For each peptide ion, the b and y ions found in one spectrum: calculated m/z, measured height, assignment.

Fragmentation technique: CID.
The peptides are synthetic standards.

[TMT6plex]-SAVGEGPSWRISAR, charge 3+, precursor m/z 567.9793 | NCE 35
175.119 20 y(1)
317.202 10 b(1)
333.188 20 y(3)
388.239 40 b(2)
394.730 10 y(6)^2
446.272 40 y(4)
487.308 80 b(3)
515.283 999 y(9)^2
544.329 60 b(4)
608.315 30 y(11)^2
628.833 20 b(10)^2
657.849 20 y(12)^2
673.372 350 b(5)
685.375 10 b(11)^2
693.368 40 y(13)^2
728.891 40 b(12)^2
730.393 70 b(6)
764.409 70 b(13)^2
914.478 10 b(8)

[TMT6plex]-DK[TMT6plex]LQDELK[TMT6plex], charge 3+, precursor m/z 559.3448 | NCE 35
345.197 140 b(1)
351.731 60 b(2)^2
376.276 100 y(1)
408.273 110 b(3)^2
472.302 160 b(4)^2
489.360 120 y(2)
529.816 999 b(5)^2
594.337 120 b(6)^2
618.402 390 y(3)
650.879 80 b(7)^2
666.419 290 y(7)^2
702.455 10 b(2)
733.429 110 y(4)
815.539 10 b(3)
861.488 20 y(5)
974.572 20 y(6)
1058.625 20 b(5)

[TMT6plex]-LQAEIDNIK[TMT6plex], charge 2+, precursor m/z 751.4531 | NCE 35
343.254 230 b(1)
376.276 999 y(1)
416.260 40 y(5)^2
471.313 220 b(2)
480.782 40 y(6)^2
489.360 300 y(2)
516.300 60 y(7)^2
542.350 10 b(3)
580.330 30 y(8)^2
603.403 90 y(3)
671.393 100 b(4)
784.477 30 b(5)
831.514 20 y(5)
899.504 30 b(6)
960.556 30 y(6)
1013.547 120 b(7)
1031.593 180 y(7)
1126.631 450 b(8)
1159.652 210 y(8)

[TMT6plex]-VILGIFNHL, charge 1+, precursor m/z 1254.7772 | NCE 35
442.323 100 b(2)
530.272 20 y(4)
555.407 160 b(3)
612.428 390 b(4)
643.356 30 y(5)
700.378 160 y(6)
725.512 599 b(5)
813.462 180 y(7)
872.581 430 b(6)
926.546 250 y(8)
986.624 749 b(7)
1123.682 999 b(8)

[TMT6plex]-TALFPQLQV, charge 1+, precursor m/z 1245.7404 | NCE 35
402.255 110 b(2)
487.287 50 y(4)
515.339 360 b(3)
584.340 160 y(5)
662.407 999 b(4)
731.409 90 y(6)
759.460 20 b(5)
887.519 260 b(6)
915.530 20 y(8)
1000.603 470 b(7)
1128.661 549 b(8)

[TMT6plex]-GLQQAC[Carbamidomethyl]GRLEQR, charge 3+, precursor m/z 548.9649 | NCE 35
175.119 40 y(1)
273.156 20 y(4)^2
287.192 50 b(1)
303.178 515 y(2)
379.717 30 y(6)^2
400.276 161 b(2)
432.220 30 y(3)
528.334 161 b(3)
550.795 101 b(8)^2
607.337 61 b(9)^2
623.309 30 y(10)^2
656.393 111 b(4)
671.859 999 b(10)^2
679.852 40 y(11)^2
727.430 131 b(5)
735.888 383 b(11)^2
758.427 10 y(6)
887.461 20 b(6)
944.482 20 b(7)

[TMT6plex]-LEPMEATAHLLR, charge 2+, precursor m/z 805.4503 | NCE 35
343.254 200 b(1)
401.287 40 y(3)
472.297 649 b(2)
538.346 30 y(4)
569.350 10 b(3)
605.310 280 b(9)^2
609.383 40 y(5)
661.852 210 b(10)^2
700.390 80 b(4)
710.431 20 y(6)
718.394 160 b(11)^2
781.468 250 y(7)
829.433 180 b(5)
900.470 20 b(6)
910.510 50 y(8)
1001.518 60 b(7)
1041.551 10 y(9)
1072.555 150 b(8)
1138.604 999 y(10)
1209.614 20 b(9)
1267.646 130 y(11)
1322.698 80 b(10)
1435.782 100 b(11)

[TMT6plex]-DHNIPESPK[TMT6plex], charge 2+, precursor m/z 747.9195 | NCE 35
345.197 140 b(1)
376.276 100 y(1)
473.328 270 y(2)
482.256 70 b(2)
560.361 230 y(3)
575.825 20 y(8)^2
596.299 430 b(3)
689.403 40 y(4)
709.383 639 b(4)
786.456 999 y(5)
806.436 20 b(5)
899.540 110 y(6)
935.478 140 b(6)
1013.583 80 y(7)
1022.510 50 b(7)
1150.642 110 y(8)

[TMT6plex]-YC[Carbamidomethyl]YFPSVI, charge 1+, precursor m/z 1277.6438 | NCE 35
393.234 30 b(1)
553.264 120 b(2)
716.328 390 b(3)
863.396 999 b(4)
960.449 40 b(5)
1047.481 160 b(6)
1146.549 400 b(7)

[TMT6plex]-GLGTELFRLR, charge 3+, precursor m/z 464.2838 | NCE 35
175.119 150 y(1)
287.192 70 b(1)
288.203 120 y(2)
296.190 50 y(4)^2
352.732 999 y(5)^2
400.276 90 b(2)
417.253 50 y(6)^2
444.304 150 y(3)
457.297 110 b(3)
496.288 60 y(8)^2
552.830 569 y(9)^2
558.345 180 b(4)
591.373 80 y(4)
608.866 280 b(9)^2
687.387 789 b(5)
704.457 30 y(5)
800.472 90 b(6)
947.540 20 b(7)

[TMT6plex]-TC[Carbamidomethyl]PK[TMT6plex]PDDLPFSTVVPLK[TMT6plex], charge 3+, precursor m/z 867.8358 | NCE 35
331.218 15 b(1)
376.276 138 y(1)
473.283 46 b(4)^2
489.360 46 y(2)
491.249 46 b(2)
586.413 999 y(3)
588.301 184 b(3)
685.481 507 y(4)
693.379 415 b(8)^2
741.905 46 b(9)^2
784.549 108 y(5)
885.597 77 y(6)
909.479 138 b(12)^2
945.559 108 b(4)
959.013 369 b(13)^2
972.629 77 y(7)
1008.547 599 b(14)^2
1056.130 61 y(15)^2
1057.074 15 b(15)^2
1119.698 31 y(8)
1136.145 15 y(16)^2
1157.639 31 b(6)
1216.750 154 y(9)
1272.666 77 b(7)
1329.834 246 y(10)
1385.750 77 b(8)
1444.861 92 y(11)

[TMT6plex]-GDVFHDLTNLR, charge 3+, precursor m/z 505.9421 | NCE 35
175.119 40 y(1)
288.203 30 y(2)
366.206 10 y(6)^2
393.211 380 b(5)^2
402.219 759 b(2)
434.735 859 y(7)^2
450.724 829 b(6)^2
508.270 10 y(8)^2
557.790 260 b(8)^2
614.812 90 b(9)^2
615.317 10 y(10)^2
616.378 539 y(5)
648.355 999 b(4)
671.354 80 b(10)^2
731.405 909 y(6)
785.414 10 b(5)
868.464 100 y(7)

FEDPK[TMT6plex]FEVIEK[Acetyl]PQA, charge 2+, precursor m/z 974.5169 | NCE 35
315.166 370 y(3)
392.145 20 b(3)
413.737 20 y(7)^2
478.258 20 y(8)^2
485.272 110 y(4)
489.198 20 b(4)
551.793 20 y(9)^2
561.787 20 b(7)^2
611.321 20 b(8)^2
614.314 60 y(5)
667.863 40 b(9)^2
727.398 80 y(6)
730.422 110 y(10)^2
732.385 40 b(10)^2
778.948 150 y(11)^2
817.437 460 b(11)^2
826.467 40 y(7)
836.461 80 y(12)^2
846.456 50 b(5)
865.964 80 b(12)^2
900.983 90 y(13)^2
929.993 200 b(13)^2
955.509 40 y(8)
993.524 30 b(6)
1122.567 80 b(7)
1221.635 190 b(8)
1334.719 290 b(9)
1463.762 190 b(10)
1633.867 999 b(11)

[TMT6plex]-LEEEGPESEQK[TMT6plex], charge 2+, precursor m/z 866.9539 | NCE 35
343.254 150 b(1)
376.276 160 y(1)
472.297 340 b(2)
473.756 60 y(6)^2
504.334 250 y(2)
601.339 480 b(3)
633.377 100 y(3)
720.409 529 y(4)
730.382 759 b(4)
787.404 370 b(5)
849.452 80 y(5)
884.456 30 b(6)
946.504 380 y(6)
1003.526 999 y(7)
1013.499 370 b(7)
1100.531 90 b(8)
1132.568 350 y(8)
1229.573 280 b(9)
1261.611 270 y(9)
1357.632 150 b(10)
1390.654 220 y(10)